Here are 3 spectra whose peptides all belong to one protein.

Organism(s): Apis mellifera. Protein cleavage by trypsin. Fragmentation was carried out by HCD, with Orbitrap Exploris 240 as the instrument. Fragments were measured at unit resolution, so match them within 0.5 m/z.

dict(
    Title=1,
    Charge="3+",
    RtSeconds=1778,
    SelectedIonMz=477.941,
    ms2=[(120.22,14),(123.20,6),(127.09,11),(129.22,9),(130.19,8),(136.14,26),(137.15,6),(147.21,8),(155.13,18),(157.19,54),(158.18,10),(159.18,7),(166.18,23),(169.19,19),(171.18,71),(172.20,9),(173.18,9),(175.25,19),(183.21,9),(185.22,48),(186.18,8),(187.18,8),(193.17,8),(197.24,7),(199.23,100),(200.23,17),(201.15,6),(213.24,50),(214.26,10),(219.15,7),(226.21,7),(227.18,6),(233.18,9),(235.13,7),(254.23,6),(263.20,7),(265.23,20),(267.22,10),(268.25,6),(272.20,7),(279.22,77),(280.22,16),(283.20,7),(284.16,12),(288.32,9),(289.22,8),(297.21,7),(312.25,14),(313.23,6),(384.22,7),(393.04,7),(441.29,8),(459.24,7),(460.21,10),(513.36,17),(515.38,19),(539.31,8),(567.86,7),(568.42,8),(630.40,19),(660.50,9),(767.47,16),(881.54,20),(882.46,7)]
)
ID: ALIGPVNHDLLNR
Reliability: 99%
Fragment annotation: 157.19 = a2 or y1-H2O, 185.22 = b2, 881.54 = y7, 630.40 = y5, 175.25 = y1, 515.38 = y4, 767.47 = y6, 267.22 = b6-H2O++, 539.31 = y9++, 441.29 = y7++, 289.22 = y2, 459.24 = b9++, 882.46 = y7 isotope, 272.20 = y2-NH3, 567.86 = y10++

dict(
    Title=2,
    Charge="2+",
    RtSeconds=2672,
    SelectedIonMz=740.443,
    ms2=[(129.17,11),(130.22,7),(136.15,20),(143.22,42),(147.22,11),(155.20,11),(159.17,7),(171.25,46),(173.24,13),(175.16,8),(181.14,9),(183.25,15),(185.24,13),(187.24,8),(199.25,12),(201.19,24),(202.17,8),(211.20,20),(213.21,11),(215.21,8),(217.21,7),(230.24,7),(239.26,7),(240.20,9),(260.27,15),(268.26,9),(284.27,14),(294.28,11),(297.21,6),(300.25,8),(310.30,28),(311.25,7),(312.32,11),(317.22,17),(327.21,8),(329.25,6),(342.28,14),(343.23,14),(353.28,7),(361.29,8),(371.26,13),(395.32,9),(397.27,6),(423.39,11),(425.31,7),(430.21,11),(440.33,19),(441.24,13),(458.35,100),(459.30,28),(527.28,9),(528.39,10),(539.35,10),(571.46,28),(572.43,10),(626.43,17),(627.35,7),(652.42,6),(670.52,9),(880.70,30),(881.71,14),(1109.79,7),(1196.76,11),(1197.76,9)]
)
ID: AVISGGDPLVIPTLK
Reliability: 99%
Fragment annotation: 458.35 = y4, 171.25 = b2, 143.22 = a2, 880.70 = y8, 571.46 = y5, 459.30 = y4 isotope, 440.33 = y4-H2O, 260.27 = y2, 284.27 = b3, 881.71 = y8 isotope, 371.26 = b4, 1196.76 = y12, 147.22 = y1, 129.17 = y1-H2O, 572.43 = y5 isotope, 1197.76 = y12 isotope, 670.52 = y6, 361.29 = y3, 1109.79 = y11, 353.28 = b4-H2O, 652.42 = y6-H2O

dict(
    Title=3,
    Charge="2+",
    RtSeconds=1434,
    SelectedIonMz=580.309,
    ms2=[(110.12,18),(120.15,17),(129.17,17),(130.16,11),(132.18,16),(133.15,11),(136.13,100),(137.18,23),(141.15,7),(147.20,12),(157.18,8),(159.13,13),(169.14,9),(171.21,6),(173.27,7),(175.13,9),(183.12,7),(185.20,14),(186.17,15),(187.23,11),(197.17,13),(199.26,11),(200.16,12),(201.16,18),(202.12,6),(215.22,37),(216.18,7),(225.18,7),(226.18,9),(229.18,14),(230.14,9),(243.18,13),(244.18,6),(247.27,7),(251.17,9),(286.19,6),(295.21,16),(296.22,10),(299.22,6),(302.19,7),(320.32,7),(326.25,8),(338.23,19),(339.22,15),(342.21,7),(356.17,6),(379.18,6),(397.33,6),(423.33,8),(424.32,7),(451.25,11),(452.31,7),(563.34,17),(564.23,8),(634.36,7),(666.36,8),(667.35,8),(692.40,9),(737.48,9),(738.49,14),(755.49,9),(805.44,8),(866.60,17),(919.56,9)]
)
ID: LSHLGTGAQYL
Reliability: 99%
Fragment annotation: 136.13 = imm. Y, 338.23 = b3, 201.16 = b2, 110.12 = imm. H, 295.21 = y2, 132.18 = y1, 451.25 = b4, 737.48 = b8, 692.40 = y7-NH3, 666.36 = b7, 805.44 = y8-NH3, 634.36 = y6-H2O, 183.12 = b2-H2O, 320.32 = b3-H2O, 173.27 = a2

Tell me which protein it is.
Presequence protease, mitochondrial (413657, A0A7M7H675).

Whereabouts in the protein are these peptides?
LSHLGTGAQYL (76-86), AVISGGDPLVIPTLK (241-255), ALIGPVNHDLLNR (1001-1013).

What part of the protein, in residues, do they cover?
The peptides cover 39 of the 1033 residues, i.e. 4%.